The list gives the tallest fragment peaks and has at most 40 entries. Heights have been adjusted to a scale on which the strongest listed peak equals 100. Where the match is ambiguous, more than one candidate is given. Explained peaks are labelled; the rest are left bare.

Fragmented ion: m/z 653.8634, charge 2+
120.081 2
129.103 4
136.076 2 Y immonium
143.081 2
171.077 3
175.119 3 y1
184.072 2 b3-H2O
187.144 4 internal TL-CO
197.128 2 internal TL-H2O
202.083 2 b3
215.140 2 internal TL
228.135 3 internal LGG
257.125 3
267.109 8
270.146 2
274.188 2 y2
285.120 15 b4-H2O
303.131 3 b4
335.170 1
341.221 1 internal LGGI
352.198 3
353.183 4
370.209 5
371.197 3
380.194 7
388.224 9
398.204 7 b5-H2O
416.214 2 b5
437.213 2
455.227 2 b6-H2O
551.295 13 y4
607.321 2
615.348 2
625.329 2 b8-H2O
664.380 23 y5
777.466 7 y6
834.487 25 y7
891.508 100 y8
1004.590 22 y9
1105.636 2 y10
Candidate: GGSTLGGIIYNVR
Confidence: 99%
Also possible: none in contention
Mods: none
Chemical formula: C57H95N17O18
Matched intensity: 80%
Bonds covered: 9 of 12
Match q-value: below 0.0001
Stretches of unproven order: G1-S3, Y10-N11

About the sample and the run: The study's record names Nitratidesulfovibrio vulgaris str. Hildenborough and Methanococcus maripaludis S2. Experimental condition: treatment: monoculture; material: whole cells; medium: CCMA medium, anaerobic, 37 °C; time: stationary phase. The digest was prepared with trypsin. Setup: Orbitrap Exploris 480, HCD.